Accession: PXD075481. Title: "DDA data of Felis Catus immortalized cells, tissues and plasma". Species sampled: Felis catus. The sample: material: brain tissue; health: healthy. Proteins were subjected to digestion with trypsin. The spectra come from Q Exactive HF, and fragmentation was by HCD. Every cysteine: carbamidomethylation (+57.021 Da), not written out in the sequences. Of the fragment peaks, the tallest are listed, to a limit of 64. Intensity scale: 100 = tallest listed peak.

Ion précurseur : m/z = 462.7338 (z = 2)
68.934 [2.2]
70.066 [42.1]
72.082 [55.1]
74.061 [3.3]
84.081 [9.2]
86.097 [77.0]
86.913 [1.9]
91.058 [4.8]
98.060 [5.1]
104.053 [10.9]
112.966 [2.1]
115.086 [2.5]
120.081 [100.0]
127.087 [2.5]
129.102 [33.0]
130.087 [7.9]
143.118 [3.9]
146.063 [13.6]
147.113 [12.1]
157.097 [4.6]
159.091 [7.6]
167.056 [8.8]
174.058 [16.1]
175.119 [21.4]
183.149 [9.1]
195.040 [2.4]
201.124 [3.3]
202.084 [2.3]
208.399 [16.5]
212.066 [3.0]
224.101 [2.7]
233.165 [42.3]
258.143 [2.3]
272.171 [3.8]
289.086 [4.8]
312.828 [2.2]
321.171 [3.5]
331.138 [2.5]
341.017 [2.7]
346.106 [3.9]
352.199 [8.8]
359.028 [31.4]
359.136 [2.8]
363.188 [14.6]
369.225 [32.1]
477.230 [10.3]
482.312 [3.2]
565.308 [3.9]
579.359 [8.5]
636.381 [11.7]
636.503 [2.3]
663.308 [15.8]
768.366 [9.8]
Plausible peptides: {"(+42.01)-MDGPLPPR": "99%"}
PTMs: acetylation on the N-terminus | Formula: C40H65N11O12S | Calculated mass: 923.4535 Da | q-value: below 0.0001 | Organism: Felis catus | Neutral mass: 923.453 Da | Stretches of unproven order: none
Marked peaks: 70.066: imm(P) | 86.097: imm(L/I) | 104.053: imm(M) | 146.063: a1 | 174.058: b1 | 175.119: y1 | 272.171: y2 | 289.086: b2 | 346.106: b3 | 352.199: y3-NH3 | 369.225: y3 | 482.312: y4 | 579.359: y5 | 636.381: y6